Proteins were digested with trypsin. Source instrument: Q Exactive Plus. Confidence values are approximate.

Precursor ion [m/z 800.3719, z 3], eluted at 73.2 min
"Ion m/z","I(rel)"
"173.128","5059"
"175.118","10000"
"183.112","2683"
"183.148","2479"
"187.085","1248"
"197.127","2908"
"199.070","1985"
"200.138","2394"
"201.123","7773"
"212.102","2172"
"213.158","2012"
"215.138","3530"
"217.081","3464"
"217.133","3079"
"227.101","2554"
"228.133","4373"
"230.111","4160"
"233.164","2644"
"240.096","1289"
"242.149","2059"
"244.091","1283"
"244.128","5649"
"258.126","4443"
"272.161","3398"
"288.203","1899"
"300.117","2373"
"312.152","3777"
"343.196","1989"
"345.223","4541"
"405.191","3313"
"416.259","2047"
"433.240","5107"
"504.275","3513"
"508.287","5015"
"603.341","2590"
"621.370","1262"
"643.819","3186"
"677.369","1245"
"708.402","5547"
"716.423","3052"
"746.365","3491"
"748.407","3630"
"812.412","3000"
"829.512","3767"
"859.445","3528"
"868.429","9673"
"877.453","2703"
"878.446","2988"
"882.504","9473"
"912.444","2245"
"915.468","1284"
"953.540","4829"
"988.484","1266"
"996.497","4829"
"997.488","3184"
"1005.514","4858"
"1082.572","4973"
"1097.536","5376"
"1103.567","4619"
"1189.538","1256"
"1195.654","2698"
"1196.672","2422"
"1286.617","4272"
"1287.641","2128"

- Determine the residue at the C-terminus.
  R = arginine.

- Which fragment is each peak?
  {"y1 +R": 175.118, "y2 +I": 288.203, "y3 +G": 345.223, "y4 +Y": 508.287, "y5 +L": 621.370, "y6 +S": 708.402, "y7 +C[Carbamidomethyl]": 868.429, "y8 +Q": 996.497, "y9 +T": 1097.536, "b2 +DT": 217.081, "b2-H2O": 199.070, "b3-H2O": 312.152}

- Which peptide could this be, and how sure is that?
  {"DTIQEWTGEELTQC[Carbamidomethyl]SLYGIR": 0.90}
Likely interfering peptide: SLAAGGEASSVGLTAAQVLLVAGQTK, charge 3, m/z 800.44; its peaks: b2 201.123, b3 272.161, b4 343.196, y4 433.240, y5 504.275, y6 603.341, y7 716.423, y8 829.512